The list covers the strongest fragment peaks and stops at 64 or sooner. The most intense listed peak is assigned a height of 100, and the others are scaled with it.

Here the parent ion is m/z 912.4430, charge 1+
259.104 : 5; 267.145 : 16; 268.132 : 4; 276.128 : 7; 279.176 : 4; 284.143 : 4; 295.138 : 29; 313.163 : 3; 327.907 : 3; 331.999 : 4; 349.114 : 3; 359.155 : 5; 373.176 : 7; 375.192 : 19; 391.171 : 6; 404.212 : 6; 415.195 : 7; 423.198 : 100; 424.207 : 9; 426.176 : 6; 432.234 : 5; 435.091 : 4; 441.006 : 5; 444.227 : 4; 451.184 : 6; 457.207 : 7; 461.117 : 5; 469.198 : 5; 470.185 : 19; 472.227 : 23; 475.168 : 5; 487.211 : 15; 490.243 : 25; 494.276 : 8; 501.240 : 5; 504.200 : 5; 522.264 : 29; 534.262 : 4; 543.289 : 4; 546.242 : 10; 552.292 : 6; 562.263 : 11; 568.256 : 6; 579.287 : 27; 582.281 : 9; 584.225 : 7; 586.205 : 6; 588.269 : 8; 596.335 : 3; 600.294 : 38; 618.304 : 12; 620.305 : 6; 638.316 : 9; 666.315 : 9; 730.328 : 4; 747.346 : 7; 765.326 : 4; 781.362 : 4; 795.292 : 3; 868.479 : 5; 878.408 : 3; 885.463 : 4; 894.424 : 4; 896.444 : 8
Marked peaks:
- y4, 391.171
- y5, 490.243
- y6, 618.304
- b2, 295.138
- b3, 423.198
- b4, 522.264
- b5, 579.287
- b6, 666.315
- y4-H2O, 373.176
- y5-H2O, 472.227
- y6-H2O, 600.294
- y7-H2O, 747.346
- b5-NH3, 562.263
- a2, 267.145
- a4, 494.276
- a6, 638.316
- precursor-H2O, 894.424
- int FQ, 276.128
- int VGSD, 359.155
- int FQV, 375.192
- b3+i, 424.207
Interpretation: FFQVGSDL
Est. probability: 99%
Formula: C43H61N9O13
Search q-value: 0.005
Neutral mass: 911.436 Da

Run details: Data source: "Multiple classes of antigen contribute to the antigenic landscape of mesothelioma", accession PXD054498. The sample was taken from Homo sapiens. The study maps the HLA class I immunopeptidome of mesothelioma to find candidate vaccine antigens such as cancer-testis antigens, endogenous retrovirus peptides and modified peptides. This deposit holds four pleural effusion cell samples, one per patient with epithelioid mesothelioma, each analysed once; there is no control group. Recorded for this sample: material: pleural effusion cells; clinical group: epithelioid malignant pleural mesothelioma; extract: HLA class I peptides (W6/32 immunoprecipitation). Note that the peptides were measured with no protease digestion. MS used: Bruker Daltonics timsTOF series.